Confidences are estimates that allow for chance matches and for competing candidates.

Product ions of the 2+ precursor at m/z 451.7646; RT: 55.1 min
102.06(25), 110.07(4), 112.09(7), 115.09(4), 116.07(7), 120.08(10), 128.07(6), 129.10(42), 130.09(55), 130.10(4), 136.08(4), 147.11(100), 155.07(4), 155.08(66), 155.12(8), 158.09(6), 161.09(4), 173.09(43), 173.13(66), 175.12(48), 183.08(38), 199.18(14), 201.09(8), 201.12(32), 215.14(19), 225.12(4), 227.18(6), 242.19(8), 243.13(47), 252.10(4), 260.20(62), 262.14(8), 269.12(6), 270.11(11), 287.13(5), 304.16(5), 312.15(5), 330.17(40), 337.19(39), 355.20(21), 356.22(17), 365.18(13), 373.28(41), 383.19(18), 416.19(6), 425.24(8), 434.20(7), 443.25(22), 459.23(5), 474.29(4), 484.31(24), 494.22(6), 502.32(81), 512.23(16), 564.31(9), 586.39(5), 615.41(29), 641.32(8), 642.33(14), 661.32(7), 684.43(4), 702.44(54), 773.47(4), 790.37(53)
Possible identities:
1) EASLELIK 99%
Mods: none
Theoretical neutral mass: 901.5120 Da
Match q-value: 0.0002
Residues whose order the peaks leave open: none
Labelled peaks: 147.11 y1, 260.20 y2, 373.28 y3, 502.32 y4, 615.41 y5, 702.44 y6, 773.47 y7, 201.09 b2, 129.10 y1-H2O, 130.09 y1-NH3, 242.19 y2-H2O, 484.31 y4-H2O, 684.43 y6-H2O, 183.08 b2-H2O, 270.11 b3-H2O, 383.19 b4-H2O, 512.23 b5-H2O, 102.06 a1, 173.09 a2, 443.25 prec-NH3(2+), 173.13 internal SL-CO, 199.18 internal LI-CO, 201.12 internal SL, 215.14 internal LE-CO, 225.12 internal LE-H2O, 227.18 internal LI, 243.13 internal LE, 312.15 internal SLE-H2O, 330.17 internal SLE, 356.22 internal LEL

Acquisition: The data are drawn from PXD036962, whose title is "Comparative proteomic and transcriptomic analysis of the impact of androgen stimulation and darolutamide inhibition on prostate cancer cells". Organism: Homo sapiens. Sample conditions: strain: VCaP; material: prostate cancer cell line. Peptides were generated by digestion with trypsin. Spectra were recorded on Q Exactive Plus using HCD fragmentation.